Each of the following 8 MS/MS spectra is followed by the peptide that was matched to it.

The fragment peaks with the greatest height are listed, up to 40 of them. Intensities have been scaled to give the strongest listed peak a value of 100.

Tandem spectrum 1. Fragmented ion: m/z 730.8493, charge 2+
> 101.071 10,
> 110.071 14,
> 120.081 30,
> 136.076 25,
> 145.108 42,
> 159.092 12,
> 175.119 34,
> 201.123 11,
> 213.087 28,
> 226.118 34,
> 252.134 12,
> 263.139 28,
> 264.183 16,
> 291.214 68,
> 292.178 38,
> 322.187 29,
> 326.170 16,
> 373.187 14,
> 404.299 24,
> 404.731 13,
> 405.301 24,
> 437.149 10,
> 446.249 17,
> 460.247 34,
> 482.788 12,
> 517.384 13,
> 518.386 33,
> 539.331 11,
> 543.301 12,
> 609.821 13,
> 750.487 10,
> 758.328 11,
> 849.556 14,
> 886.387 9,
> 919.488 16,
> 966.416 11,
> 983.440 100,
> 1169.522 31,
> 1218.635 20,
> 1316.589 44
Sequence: (+144.10)-FWPQFC(+57.02)EFR (very high)
Elemental formula: C68[13C]3H93N16[15N]O15S | Theoretical neutral mass: 1459.6829 Da | Matched intensity: 46% | Species: Mus musculus
Ions assigned: 175.119 y1+; 322.187 y2+; 758.328 y5+; 886.387 y6+; 983.440 y7+; 1169.522 y8+; 292.178 b1+; 966.416 y7-NH3+; 460.247 b2-H2O+; 264.183 a1+; 373.187 internal-PQF; 437.149 internal-FC(+57.02)E; 101.071 Imm-Q; 120.081 Imm-F; 159.092 Imm-W; 145.108 tag ion

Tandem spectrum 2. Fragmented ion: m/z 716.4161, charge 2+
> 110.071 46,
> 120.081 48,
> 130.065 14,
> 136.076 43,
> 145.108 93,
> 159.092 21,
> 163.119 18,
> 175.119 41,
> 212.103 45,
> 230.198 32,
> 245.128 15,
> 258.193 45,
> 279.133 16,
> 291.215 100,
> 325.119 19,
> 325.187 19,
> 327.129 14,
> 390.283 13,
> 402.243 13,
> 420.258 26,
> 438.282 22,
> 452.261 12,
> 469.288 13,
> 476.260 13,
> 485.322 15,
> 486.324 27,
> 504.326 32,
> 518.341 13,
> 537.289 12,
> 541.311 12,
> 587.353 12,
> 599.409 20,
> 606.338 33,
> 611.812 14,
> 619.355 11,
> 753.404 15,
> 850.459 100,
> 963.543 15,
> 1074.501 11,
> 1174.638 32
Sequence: (+144.10)-IPNLPFWEK(+144.10) (very high)
Elemental formula: C65[13C]6H106N14[15N]2O15 | Theoretical neutral mass: 1430.8166 Da | Matched intensity: 61% | Species: Mus musculus
Ions assigned: 291.215 y1+; 420.258 y2+; 606.338 y3+; 753.404 y4+; 850.459 y5+; 963.543 y6+; 1174.638 y8+; 258.193 b1+; 469.288 b3+; 402.243 y2-H2O+; 452.261 b3-NH3+; 230.198 a1+; 212.103 internal-PN; 245.128 internal-PF; 325.187 internal-PNL; 120.081 Imm-F; 159.092 Imm-W; 145.108 tag ion

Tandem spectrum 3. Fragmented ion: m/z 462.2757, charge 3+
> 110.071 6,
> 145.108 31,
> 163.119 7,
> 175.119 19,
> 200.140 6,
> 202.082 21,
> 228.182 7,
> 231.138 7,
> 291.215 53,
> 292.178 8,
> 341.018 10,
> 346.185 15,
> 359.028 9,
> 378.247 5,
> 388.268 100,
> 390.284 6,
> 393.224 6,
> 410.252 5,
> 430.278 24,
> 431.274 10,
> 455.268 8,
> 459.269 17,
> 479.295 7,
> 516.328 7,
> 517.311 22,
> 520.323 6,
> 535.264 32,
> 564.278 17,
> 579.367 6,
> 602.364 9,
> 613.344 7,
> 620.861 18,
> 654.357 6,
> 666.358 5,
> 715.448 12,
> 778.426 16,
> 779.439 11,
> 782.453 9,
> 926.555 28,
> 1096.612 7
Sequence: (+144.10)-SNIPGVRPEK(+144.10) (very high)
Elemental formula: C55[13C]6H105N17[15N]2O17 | Theoretical neutral mass: 1383.8078 Da | Matched intensity: 33% | Species: Mus musculus
Ions assigned: 291.215 y1+; 517.311 y3+; 926.555 y7+; 520.323 y8++; 346.185 b2+; 459.269 b3+; 613.344 b5+; 455.268 y7-NH3++; 431.274 a3+; 410.252 internal-PGVR; 145.108 tag ion

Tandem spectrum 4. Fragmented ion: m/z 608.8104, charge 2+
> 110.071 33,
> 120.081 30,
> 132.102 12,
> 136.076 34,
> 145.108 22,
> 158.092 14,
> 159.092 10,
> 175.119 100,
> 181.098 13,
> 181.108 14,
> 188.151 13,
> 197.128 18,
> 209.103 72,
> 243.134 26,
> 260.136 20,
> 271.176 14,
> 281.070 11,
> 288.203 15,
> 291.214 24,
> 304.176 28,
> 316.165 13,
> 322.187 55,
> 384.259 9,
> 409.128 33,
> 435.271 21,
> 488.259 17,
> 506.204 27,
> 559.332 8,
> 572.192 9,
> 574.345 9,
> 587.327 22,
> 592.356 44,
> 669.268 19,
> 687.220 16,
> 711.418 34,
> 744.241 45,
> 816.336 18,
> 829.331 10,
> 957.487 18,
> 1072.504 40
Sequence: (+144.10)-DMDYFLLR (very high)
Elemental formula: C53[13C]3H85N12[15N]O15S | Theoretical neutral mass: 1215.6080 Da | Matched intensity: 38% | Species: Mus musculus
Ions assigned: 175.119 y1+; 288.203 y2+; 711.418 y5+; 957.487 y7+; 260.136 b1+; 506.204 b3+; 669.268 b4+; 816.336 b5+; 158.092 y1-NH3+; 271.176 y2-NH3+; 384.259 y3-NH3+; 120.081 Imm-F; 136.076 Imm-Y; 145.108 tag ion

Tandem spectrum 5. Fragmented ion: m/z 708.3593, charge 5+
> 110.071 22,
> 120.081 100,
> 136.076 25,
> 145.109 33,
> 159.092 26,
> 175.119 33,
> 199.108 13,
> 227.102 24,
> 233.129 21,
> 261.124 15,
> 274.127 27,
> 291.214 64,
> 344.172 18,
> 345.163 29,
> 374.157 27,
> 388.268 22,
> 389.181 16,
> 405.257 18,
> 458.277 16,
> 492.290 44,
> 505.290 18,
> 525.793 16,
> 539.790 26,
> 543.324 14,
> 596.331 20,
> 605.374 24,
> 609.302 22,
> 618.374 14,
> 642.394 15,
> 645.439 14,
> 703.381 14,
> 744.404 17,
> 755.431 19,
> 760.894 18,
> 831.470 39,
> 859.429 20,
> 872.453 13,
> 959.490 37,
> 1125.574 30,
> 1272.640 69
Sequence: (+144.10)-FNVLHWHIVDDQSFPYQSTTFPELSNK(+144.10) (high)
Elemental formula: C159[13C]6H237N39[15N]2O46 | Theoretical neutral mass: 3536.7608 Da | Matched intensity: 60% | Species: Mus musculus
Ions assigned: 291.214 y1+; 405.257 y2+; 492.290 y3+; 605.374 y4+; 831.470 y6+; 505.290 b3+; 618.374 b4+; 755.431 b5+; 539.790 b7++; 596.331 b8++; 703.381 b10++; 760.894 b11++; 859.429 b13-H2O++; 199.108 internal-PE-CO; 227.102 internal-PE; 233.129 internal-PY-CO; 261.124 internal-PY; 389.181 internal-PYQ; 110.071 Imm-H; 120.081 Imm-F; 136.076 Imm-Y; 159.092 Imm-W; 145.109 tag ion

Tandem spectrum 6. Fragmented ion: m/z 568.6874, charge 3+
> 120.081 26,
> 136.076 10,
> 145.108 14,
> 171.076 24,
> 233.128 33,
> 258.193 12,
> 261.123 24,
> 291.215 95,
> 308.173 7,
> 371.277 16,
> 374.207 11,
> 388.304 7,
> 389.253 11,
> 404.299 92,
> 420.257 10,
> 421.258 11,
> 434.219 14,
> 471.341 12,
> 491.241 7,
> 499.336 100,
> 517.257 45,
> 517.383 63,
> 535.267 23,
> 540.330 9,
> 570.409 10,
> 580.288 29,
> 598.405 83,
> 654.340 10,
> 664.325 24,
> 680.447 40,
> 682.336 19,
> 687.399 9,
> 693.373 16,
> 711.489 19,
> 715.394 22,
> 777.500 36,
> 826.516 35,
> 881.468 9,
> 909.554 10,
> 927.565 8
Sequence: (+144.10)-LLQVLDTPYLLK(+144.10) (very high)
Elemental formula: C76[13C]6H138N16[15N]2O20 | Theoretical neutral mass: 1703.0477 Da | Matched intensity: 70% | Species: Mus musculus
Ions assigned: 291.215 y1+; 404.299 y2+; 517.383 y3+; 680.447 y4+; 777.500 y5+; 389.253 y5++; 258.193 b1+; 371.277 b2+; 499.336 b3+; 598.405 b4+; 711.489 b5+; 826.516 b6+; 927.565 b7+; 909.554 b7-H2O+; 471.341 a3+; 570.409 a4+; 233.128 internal-PY-CO; 261.123 internal-PY; 374.207 internal-PYL; 136.076 Imm-Y; 145.108 tag ion

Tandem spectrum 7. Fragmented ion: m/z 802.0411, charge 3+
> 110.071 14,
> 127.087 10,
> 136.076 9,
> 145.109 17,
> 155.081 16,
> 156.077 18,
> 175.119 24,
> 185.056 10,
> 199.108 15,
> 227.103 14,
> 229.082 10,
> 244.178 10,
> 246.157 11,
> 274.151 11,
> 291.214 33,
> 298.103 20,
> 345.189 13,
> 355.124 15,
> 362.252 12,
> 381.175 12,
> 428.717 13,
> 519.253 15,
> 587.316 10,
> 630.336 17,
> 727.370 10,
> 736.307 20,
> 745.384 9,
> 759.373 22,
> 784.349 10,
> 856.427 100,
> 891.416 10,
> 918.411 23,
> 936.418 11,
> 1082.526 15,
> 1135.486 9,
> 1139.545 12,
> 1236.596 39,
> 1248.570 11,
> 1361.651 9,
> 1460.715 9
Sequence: (+42.01)-ADSGPSGGPALTDPGPEPGSANTGPR (high)
Elemental formula: C99H154N30O40 | Theoretical neutral mass: 2403.0939 Da | Matched intensity: 50% | Species: Mus musculus
Ions assigned: 175.119 y1+; 759.373 y8+; 856.427 y9+; 428.717 y9++; 1082.526 y11+; 1139.545 y12+; 1236.596 y13+; 229.082 b2+; 298.103 b3-H2O+; 355.124 b4-H2O+; 127.087 internal-GP-CO; 155.081 internal-GP; 199.108 internal-PE-CO; 227.103 internal-PE; 381.175 internal-PGPE

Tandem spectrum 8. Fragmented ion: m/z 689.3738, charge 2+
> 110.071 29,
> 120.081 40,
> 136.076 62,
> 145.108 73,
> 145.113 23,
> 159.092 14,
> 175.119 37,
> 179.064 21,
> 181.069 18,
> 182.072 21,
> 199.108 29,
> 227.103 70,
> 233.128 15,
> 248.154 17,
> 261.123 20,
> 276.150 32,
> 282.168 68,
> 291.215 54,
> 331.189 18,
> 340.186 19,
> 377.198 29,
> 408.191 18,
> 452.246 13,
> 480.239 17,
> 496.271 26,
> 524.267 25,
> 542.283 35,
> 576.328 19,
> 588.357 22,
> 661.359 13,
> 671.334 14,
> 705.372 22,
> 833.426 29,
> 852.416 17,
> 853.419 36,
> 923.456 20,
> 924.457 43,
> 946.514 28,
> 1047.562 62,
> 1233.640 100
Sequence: (+144.10)-WTLQC(+57.02)IISGR (very high)
Elemental formula: C58[13C]3H100N17[15N]O16S | Theoretical neutral mass: 1376.7356 Da | Matched intensity: 20% | Species: Mus musculus
Ions assigned: 175.119 y1+; 705.372 y6+; 946.514 y8+; 1047.562 y9+; 331.189 b1+; 159.092 Imm-W; 145.108 tag ion

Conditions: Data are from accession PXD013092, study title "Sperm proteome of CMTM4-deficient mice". Species: Mus musculus. The sample: material: sperm; itraq mix: Cmtm4 knockout and wild type. Protease for the digest: trypsin. Data were collected on Q Exactive.